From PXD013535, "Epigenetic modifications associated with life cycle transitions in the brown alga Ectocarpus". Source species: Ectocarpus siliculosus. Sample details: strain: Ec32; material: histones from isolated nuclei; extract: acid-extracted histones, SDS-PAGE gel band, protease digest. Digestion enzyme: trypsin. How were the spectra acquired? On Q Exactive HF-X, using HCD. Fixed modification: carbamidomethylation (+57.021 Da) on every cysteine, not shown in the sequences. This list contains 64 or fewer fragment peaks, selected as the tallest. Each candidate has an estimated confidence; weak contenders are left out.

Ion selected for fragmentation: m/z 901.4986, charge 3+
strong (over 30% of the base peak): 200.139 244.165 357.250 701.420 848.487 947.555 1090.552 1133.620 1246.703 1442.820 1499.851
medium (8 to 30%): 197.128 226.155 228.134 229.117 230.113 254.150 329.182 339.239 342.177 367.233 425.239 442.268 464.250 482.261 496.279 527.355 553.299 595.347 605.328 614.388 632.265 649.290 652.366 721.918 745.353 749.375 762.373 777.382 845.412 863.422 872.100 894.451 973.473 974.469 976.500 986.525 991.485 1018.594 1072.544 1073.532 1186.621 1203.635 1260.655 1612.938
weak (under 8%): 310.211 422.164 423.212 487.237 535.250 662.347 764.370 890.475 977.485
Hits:
1. NINSGYITQVIGPVIDAVFSSGILPK | 0.99
Modifications: none; Chemical formula: C124H200N30O37; Explained intensity: 85%; Bonds covered: 19 of 25; Protein: ATP synthase subunit beta, chloroplastic (atpB, D1J7B4); Position in protein: 11-36; Protein's organism: Ectocarpus siliculosus; Observed mass: 2701.474 Da
Annotated peaks:
- int(PV), 197.128
- a2+, 200.139
- y2-H2O+, 226.155
- b2+, 228.134
- int(ID), 229.117
- int(TQ), 230.113
- y2+, 244.165
- int(GPV), 254.150
- int(PVI), 310.211
- int(TQV), 329.182
- y3-H2O+, 339.239
- b3+, 342.177
- y3+, 357.250
- int(VIGP), 367.233
- int(NSGY), 422.164
- int(PVID), 425.239
- int(ITQV), 442.268
- int(PVIDA), 496.279
- y5+, 527.355
- int(PVIDAV), 595.347
- y6+, 614.388
- b6-NH3+, 632.265
- b6+, 649.290
- y7+, 701.420
- y14++, 721.918
- b7-NH3+, 745.353
- b7+, 762.373
- b8-H2O+, 845.412
- y8+, 848.487
- b8+, 863.422
- y9+, 947.555
- b9-H2O+, 973.473
- b9-H2O+ 13C, 974.469
- b9+, 991.485
- y10+, 1018.594
- b10-H2O+, 1072.544
- b10-NH3+, 1073.532
- b10+, 1090.552
- y11+, 1133.620
- b11+, 1203.635
- y12+, 1246.703
- b12+, 1260.655
- y14+, 1442.820
- y15+, 1499.851
- y16+, 1612.938